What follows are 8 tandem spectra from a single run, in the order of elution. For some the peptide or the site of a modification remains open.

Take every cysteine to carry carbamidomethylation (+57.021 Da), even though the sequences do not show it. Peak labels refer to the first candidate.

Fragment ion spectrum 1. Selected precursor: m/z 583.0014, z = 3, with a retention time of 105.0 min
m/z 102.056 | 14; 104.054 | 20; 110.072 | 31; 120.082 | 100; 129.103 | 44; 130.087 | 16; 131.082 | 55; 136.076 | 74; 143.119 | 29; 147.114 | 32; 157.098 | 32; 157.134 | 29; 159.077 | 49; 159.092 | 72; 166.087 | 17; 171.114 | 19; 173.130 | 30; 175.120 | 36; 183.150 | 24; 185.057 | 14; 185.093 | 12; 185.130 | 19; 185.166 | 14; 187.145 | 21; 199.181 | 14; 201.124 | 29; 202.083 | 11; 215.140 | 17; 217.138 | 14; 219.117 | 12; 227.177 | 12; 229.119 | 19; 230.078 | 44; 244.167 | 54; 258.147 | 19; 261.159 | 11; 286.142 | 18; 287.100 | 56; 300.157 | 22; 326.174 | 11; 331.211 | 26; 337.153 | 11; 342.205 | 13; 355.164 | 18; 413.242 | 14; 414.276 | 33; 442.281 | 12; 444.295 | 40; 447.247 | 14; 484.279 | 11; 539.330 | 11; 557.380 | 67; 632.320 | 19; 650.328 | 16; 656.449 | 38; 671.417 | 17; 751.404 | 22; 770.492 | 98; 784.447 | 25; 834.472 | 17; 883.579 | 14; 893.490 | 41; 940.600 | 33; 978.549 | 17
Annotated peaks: 147.114 [y1]; 244.167 [y2]; 893.490 [y8]; 447.247 [y8(2+)]; 159.077 [b2]; 258.147 [b3]; 129.103 [y1-18]; 130.087 [y1-17]; 131.082 [a2]; 110.072 [H immonium]
Best hit: SAVADLLALPHSQSIPK - 90%
Formula: C78H131N21O24
Taxon: Candida albicans
Precursor neutral mass: 1745.982 Da
Residues the ladder does not order: S1-A2, A4-L9, P10-I15

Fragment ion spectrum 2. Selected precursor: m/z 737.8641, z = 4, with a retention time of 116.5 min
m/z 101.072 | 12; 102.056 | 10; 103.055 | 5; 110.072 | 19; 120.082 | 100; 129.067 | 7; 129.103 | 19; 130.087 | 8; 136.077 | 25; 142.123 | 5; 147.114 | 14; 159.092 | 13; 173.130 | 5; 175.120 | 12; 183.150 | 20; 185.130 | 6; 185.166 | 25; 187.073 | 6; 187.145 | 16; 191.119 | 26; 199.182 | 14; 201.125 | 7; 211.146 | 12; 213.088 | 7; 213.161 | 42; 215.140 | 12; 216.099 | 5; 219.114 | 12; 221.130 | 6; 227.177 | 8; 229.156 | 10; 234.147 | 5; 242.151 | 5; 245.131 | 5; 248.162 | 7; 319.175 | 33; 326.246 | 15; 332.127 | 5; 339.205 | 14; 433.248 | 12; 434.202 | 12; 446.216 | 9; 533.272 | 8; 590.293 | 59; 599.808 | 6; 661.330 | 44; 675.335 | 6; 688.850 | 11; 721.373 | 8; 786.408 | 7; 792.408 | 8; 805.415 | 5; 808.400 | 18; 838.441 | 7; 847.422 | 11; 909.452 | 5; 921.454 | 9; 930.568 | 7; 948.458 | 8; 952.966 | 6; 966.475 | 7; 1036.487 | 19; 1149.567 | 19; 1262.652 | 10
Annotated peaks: 175.120 [y1]; 319.175 [y3]; 434.202 [y4]; 533.272 [y5]; 590.293 [y6]; 661.330 [y7]; 808.400 [y8]; 909.452 [y9]; 966.475 [y10]; 219.114 [b2]; 948.458 [y10-18]; 688.850 [b12-17(2+)]; 191.119 [a2]; 129.067 [GA internal]; 183.150 [PL-28 internal]; 211.146 [PL internal]; 216.099 [TN internal]; 242.151 [LQ internal]; 245.131 [FP internal]; 339.205 [PLQ internal]; 101.072 [Q immonium]; 102.056 [E immonium]; 110.072 [H immonium]; 120.082 [F immonium]; 136.077 [Y immonium]
Best hit: AFPLQTNLEEIHGGSPYGAGTFAGVDGSR - 90%
Formula: C130H194N36O43
Taxon: Candida albicans
Precursor neutral mass: 2947.427 Da
Residues the ladder does not order: A1-F2, P3-A19, G27-S28

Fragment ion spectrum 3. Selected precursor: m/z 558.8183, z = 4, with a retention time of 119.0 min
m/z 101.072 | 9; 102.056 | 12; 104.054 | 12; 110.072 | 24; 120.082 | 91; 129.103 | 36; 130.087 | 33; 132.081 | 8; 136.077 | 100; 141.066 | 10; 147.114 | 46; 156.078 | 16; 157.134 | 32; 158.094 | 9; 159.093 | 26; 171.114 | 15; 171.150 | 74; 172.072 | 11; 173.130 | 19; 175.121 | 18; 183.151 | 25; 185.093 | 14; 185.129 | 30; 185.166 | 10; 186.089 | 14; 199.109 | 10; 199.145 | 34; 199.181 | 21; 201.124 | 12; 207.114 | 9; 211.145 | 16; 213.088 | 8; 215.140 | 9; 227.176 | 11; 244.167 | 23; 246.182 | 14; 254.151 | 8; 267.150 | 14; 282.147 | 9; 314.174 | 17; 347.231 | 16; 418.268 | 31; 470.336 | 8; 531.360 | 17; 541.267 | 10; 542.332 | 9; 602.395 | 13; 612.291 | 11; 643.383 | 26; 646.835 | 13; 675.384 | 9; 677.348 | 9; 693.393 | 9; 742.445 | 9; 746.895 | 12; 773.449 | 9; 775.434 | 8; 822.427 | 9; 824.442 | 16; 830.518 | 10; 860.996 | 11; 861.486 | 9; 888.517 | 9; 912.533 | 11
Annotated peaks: 147.114 [y1]; 246.182 [y2]; 347.231 [y3]; 418.268 [y4]; 602.395 [y6]; 773.449 [y8]; 860.996 [y16(2+)]; 199.145 [b2]; 314.174 [b3]; 129.103 [y1-18]; 130.087 [y1-17]; 201.124 [y4-17(2+)]; 171.150 [a2]; 157.134 [AL-28 internal]; 158.094 [NA-28 internal]; 171.114 [PT-28 internal]; 172.072 [GN internal]; 183.151 [PI-28 internal]; 185.093 [DP-28 internal]; 185.129 [AL internal]; 186.089 [NA internal]; 199.109 [PT internal]; 211.145 [PI internal]; 213.088 [DP internal]; 120.082 [F immonium]; 136.077 [Y immonium]
Best hit: VVDPTTFVRPIYAGNALATVK - 99%
Formula: C103H166N26O29
Taxon: Candida albicans
Precursor neutral mass: 2231.244 Da
Residues the ladder does not order: P4-T5, T6-A13, G14-N15, A16-L17

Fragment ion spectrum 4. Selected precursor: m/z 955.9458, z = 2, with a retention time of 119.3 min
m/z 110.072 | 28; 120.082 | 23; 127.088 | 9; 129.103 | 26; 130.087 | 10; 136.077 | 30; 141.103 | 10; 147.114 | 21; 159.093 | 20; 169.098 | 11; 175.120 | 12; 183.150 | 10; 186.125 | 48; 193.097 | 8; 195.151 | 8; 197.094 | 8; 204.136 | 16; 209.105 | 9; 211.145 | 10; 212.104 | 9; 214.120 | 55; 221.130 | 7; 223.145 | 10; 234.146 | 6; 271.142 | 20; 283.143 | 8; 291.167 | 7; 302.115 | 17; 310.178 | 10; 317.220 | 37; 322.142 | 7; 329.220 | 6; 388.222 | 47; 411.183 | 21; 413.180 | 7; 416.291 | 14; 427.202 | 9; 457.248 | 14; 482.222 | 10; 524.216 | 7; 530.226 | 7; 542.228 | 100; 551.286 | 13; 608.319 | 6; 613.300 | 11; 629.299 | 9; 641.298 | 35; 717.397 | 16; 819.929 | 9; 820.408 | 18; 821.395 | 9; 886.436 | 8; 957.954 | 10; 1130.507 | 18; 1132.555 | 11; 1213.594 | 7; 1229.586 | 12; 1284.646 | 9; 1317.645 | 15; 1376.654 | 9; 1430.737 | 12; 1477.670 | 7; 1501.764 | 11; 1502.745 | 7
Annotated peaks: 147.114 [y1]; 310.178 [y2]; 457.248 [y3]; 886.436 [y7]; 1130.507 [y9]; 1229.586 [y10]; 1376.654 [y11]; 214.120 [b2]; 271.142 [b3]; 129.103 [y1-18]; 130.087 [y1-17]; 197.094 [b2-17]; 186.125 [a2]; 322.142 [GYT internal]; 120.082 [F immonium]; 136.077 [Y immonium]
Best hit: NVGYTFVDESDNIFYK - 99%
Formula: C88H123N19O29
Taxon: Candida albicans
Precursor neutral mass: 1909.877 Da
Residues the ladder does not order: N1-V2, Y4-T5, D8-E9, S10-I13

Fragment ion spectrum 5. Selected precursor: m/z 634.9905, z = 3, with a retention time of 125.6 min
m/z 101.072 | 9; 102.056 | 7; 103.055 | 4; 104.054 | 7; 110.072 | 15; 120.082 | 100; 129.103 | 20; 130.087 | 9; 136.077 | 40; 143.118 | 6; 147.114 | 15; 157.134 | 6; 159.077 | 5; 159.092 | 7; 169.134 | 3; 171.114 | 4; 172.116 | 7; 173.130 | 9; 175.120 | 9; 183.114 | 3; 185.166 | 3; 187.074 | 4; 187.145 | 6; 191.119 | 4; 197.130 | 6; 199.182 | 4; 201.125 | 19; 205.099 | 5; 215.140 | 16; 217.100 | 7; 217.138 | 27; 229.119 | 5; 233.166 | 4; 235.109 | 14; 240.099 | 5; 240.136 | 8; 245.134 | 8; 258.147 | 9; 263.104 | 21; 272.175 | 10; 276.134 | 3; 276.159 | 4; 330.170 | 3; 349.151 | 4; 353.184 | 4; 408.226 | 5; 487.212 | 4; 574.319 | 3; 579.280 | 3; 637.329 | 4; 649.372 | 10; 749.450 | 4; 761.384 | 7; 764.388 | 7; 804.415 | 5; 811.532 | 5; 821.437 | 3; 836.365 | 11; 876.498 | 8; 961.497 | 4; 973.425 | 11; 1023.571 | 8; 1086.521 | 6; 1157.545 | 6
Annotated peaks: 147.114 [y1]; 276.159 [y2]; 836.365 [y8]; 973.425 [y9]; 487.212 [y9(2+)]; 1086.521 [y10]; 1157.545 [y11]; 579.280 [y11(2+)]; 764.388 [y15(2+)]; 263.104 [b2]; 129.103 [y1-18]; 130.087 [y1-17]; 258.147 [y2-18]; 235.109 [a2]; 102.056 [E immonium]; 110.072 [H immonium]; 120.082 [F immonium]
Best hit: FDLGSLLALHGEGSTEEK - 90%
Formula: C83H131N21O30
Taxon: Candida albicans
Precursor neutral mass: 1901.950 Da
Residues the ladder does not order: F1-D2, G4-L7, G11-E16

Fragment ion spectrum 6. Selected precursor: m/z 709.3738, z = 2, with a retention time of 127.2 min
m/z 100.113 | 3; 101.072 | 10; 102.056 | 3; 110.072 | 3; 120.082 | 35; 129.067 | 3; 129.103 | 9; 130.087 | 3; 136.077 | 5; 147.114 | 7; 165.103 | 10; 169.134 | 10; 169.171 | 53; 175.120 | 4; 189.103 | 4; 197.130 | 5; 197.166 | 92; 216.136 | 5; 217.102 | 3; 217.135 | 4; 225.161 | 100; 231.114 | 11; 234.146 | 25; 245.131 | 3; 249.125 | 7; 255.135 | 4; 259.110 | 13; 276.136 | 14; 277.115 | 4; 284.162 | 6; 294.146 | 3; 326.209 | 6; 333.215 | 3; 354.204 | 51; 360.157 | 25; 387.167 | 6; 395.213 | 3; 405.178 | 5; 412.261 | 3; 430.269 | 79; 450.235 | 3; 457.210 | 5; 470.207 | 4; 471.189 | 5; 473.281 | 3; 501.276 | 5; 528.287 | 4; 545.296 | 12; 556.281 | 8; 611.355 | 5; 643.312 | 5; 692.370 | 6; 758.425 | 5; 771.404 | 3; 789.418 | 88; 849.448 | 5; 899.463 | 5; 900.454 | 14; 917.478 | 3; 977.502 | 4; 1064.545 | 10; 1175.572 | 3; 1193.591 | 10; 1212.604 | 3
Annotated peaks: 175.120 [y1]; 917.478 [y8]; 129.067 [b2]; 501.276 [b6]; 528.287 [y5-17]; 899.463 [y8-18]; 900.454 [y8-17]; 450.235 [y8-18(2+)]; 101.072 [a2]; 102.056 [E immonium]
Best hit: AGVVSSDEKEAGLR - 50%
Precursor neutral mass: 1416.733 Da

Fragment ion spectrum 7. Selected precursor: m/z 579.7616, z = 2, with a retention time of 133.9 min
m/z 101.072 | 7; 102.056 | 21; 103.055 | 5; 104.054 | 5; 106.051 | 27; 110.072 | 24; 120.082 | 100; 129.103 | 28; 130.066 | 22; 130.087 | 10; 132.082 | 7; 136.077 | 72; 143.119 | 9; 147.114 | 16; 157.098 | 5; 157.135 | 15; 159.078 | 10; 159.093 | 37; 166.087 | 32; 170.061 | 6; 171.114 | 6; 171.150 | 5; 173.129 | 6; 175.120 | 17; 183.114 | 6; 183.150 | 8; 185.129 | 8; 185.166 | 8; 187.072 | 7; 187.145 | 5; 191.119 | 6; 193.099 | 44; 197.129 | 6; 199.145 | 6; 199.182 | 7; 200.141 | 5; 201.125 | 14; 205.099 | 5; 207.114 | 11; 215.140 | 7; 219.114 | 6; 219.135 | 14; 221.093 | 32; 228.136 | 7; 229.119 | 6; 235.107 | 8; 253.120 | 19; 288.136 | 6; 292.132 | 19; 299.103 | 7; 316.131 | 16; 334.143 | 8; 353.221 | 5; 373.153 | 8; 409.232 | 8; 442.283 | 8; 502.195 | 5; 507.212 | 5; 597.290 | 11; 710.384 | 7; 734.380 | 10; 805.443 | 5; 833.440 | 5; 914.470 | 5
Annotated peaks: 106.051 [y1]; 219.135 [y2]; 221.093 [b2]; 292.132 [b3]; 201.125 [y2-18]; 193.099 [a2]; 159.078 [GE-28 internal]; 187.072 [GE internal]; 191.119 [AF-28 internal]; 205.099 [FG internal]; 207.114 [YA-28 internal]; 219.114 [AF internal]; 235.107 [YA internal]; 288.136 [EW-28 internal]; 316.131 [EW internal]; 334.143 [FGE internal]; 373.153 [GEW internal]; 502.195 [GEWE internal]; 102.056 [E immonium]; 120.082 [F immonium]; 136.077 [Y immonium]; 159.093 [W immonium]
Best hit: GYAFGEWELS - 90%
Formula: C55H71N11O17
Taxon: Candida albicans
Precursor neutral mass: 1157.509 Da
Residues the ladder does not order: G1-Y2, F4-E8

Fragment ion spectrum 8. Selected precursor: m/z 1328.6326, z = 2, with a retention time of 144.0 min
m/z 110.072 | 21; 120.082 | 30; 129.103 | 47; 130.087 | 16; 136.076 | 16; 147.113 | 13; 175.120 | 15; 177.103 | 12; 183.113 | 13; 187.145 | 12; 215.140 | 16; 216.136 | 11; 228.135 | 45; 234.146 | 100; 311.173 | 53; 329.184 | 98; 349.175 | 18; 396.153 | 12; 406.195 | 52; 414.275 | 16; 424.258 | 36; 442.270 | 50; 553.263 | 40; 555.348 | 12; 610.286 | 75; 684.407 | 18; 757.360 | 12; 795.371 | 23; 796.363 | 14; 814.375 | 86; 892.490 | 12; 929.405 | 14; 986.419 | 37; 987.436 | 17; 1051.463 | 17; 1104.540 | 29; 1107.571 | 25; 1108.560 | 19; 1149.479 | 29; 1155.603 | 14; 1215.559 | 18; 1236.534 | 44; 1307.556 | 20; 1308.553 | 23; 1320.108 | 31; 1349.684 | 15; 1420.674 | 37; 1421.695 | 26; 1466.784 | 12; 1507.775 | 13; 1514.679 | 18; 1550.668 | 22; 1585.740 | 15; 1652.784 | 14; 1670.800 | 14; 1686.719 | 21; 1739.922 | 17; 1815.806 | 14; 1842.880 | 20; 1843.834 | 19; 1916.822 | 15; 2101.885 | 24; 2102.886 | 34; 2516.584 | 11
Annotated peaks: 147.113 [y1]; 234.146 [y2]; 349.175 [y3]; 406.195 [y4]; 553.263 [y5]; 610.286 [y6]; 757.360 [y7]; 814.375 [y8]; 929.405 [y9]; 986.419 [y10]; 1149.479 [y11]; 1236.534 [y12]; 1307.556 [y13]; 1686.719 [y16]; 1815.806 [y17]; 1916.822 [y18]; 2101.885 [y20]; 1051.463 [y20(2+)]; 228.135 [b2]; 329.184 [b3]; 442.270 [b4]; 555.348 [b5]; 1107.571 [b10]; 1349.684 [b12]; 1507.775 [b14]; 1842.880 [b17]; 129.103 [y1-18]; 130.087 [y1-17]; 216.136 [y2-18]; 796.363 [y8-18]; 311.173 [b3-18]; 424.258 [b4-18]; 414.275 [a4]; 1320.108 [precursor-17(2+)]; 187.145 [TL-28 internal]; 215.140 [TL internal]; 396.153 [EHE internal]; 110.072 [H immonium]; 120.082 [F immonium]; 136.076 [Y immonium]; 1308.553 [y13 M+1]; 2102.886 [y20 M+1]
Best hit: LNTLIGQTEHELASYGDGFGFGDSK - 99%
Formula: C117H174N30O41
Taxon: Candida albicans
Precursor neutral mass: 2655.251 Da
Residues the ladder does not order: L1-N2, G6-Q7, E11-L12

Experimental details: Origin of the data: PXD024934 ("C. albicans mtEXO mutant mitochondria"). The sample was prepared from Candida albicans. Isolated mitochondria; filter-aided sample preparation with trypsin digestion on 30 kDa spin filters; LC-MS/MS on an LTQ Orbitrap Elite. Conditions of this sample: material: isolated mitochondria; extract: FASP trypsin digest. Proteins were digested with trypsin. MS2 spectra: HCD, acquired on LTQ Orbitrap Elite.